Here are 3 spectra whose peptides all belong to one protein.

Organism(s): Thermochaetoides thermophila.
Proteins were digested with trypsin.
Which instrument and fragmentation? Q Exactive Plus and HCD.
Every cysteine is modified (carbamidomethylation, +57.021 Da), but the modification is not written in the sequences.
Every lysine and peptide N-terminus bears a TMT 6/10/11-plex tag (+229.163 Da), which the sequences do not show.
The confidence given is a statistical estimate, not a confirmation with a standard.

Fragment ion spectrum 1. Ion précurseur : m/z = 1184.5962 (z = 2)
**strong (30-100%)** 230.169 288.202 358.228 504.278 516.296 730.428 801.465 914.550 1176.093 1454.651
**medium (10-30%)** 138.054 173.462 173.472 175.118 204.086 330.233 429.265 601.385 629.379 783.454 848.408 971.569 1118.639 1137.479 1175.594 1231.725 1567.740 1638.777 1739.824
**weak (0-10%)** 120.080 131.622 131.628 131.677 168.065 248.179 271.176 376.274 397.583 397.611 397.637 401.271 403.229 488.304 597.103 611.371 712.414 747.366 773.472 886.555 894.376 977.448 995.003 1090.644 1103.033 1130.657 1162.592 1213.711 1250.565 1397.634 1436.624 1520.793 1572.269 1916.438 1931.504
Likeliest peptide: QASLTAIGFICETQDTDLR [0.99]
Peak assignments: immonium F at 120.08, y1 at 175.12, tag ion at 230.17, y2-NH3 at 271.18, y2 at 288.20, a1 at 330.23, b1 at 358.23, a2 at 401.27, y3 at 403.23, b2 at 429.27, a3 at 488.30, y4 at 504.28, b3 at 516.30, a4 at 601.39, b4-H2O at 611.37, b4 at 629.38, b5-H2O at 712.41, b5 at 730.43, y6 at 747.37, a6 at 773.47, b6-H2O at 783.45, b6 at 801.47, y7 at 848.41, a7 at 886.56, b7 at 914.55, b8 at 971.57, y8 at 977.45, a9 at 1090.64, b9 at 1118.64, y9 at 1137.48, parent-H2O++ at 1175.59, parent-NH3++ at 1176.09, b10-H2O at 1213.71, b10 at 1231.73, y10 at 1250.57, y11 at 1397.63, y12 at 1454.65, b12 at 1520.79, y13 at 1567.74, y14 at 1638.78, y15 at 1739.82

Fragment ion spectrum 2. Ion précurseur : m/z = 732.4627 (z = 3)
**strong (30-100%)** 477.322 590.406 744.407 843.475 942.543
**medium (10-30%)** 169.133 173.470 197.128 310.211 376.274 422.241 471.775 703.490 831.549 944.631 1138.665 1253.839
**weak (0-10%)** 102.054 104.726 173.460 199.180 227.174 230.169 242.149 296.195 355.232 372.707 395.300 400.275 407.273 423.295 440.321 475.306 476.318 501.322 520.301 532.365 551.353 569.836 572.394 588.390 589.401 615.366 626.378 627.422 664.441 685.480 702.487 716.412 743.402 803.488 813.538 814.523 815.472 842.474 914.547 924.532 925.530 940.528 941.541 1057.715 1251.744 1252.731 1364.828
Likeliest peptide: VATNEVVPVLLQLLTK [0.99]
Peak assignments: immonium E at 102.05, int. VP-CO at 169.13, int. VP at 197.13, int. LL-CO at 199.18, int. LL at 227.17, tag ion at 230.17, int. LQ at 242.15, int. VVP at 296.20, int. PVL at 310.21, int. LLQ at 355.23, y1 at 376.27, b2 at 400.28, y5-H2O++ at 407.27, int. PVLL at 423.30, y2 at 477.32, b3 at 501.32, int. PVLLQ at 551.35, y3-H2O at 572.39, y3 at 590.41, b4 at 615.37, y9++ at 627.42, int. PVLLQL at 664.44, y4-H2O at 685.48, y4 at 703.49, a5 at 716.41, b5 at 744.41, y5-H2O at 813.54, y5-NH3 at 814.52, y5 at 831.55, b6 at 843.48, a7 at 914.55, b7-H2O at 924.53, b7-H2O isotope at 925.53, b7 at 942.54, y6 at 944.63, y7 at 1057.72, b9 at 1138.67, b10 at 1251.74, y9 at 1253.84, b11 at 1364.83

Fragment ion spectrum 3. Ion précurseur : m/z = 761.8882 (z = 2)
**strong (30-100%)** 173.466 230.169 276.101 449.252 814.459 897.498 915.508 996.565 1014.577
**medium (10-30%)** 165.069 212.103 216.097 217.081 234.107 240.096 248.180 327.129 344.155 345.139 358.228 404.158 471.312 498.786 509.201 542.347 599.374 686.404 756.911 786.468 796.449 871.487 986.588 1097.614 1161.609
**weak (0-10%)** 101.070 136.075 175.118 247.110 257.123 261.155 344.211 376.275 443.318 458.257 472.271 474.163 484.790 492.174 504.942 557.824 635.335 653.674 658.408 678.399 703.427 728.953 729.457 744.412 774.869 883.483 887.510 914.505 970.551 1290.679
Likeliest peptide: QIAGSQTVM[Oxidation]QQS [0.99]
Peak assignments: immonium Q at 101.07, y2-H2O at 216.10, y2-NH3 at 217.08, tag ion at 230.17, y2 at 234.11, int. VM[Oxidation] at 247.11, int. QQ at 257.12, int. M[Oxidation]Q at 276.10, y3-H2O at 344.16, y3-NH3 at 345.14, b1 at 358.23, int. M[Oxidation]QQ at 404.16, a2 at 443.32, b2 at 471.31, y4-NH3 at 492.17, y4 at 509.20, b3 at 542.35, b4 at 599.37, a5 at 658.41, b5 at 686.40, a6 at 786.47, b6-H2O at 796.45, b6 at 814.46, a7 at 887.51, b7-H2O at 897.50, b7 at 915.51, b8-H2O at 996.57, b8 at 1014.58, b9-CH4SO at 1097.61, b9 at 1161.61

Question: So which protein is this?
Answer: Importin-95 (CTHT_0012280, G0S143, Chaetomium thermophilum).

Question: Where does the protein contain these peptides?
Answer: QASLTAIGFICETQDTDLR (152-170), VATNEVVPVLLQLLTK (322-337), QIAGSQTVMQQS (866-877).

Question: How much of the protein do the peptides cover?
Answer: Out of 877 residues, 47; that is 5%.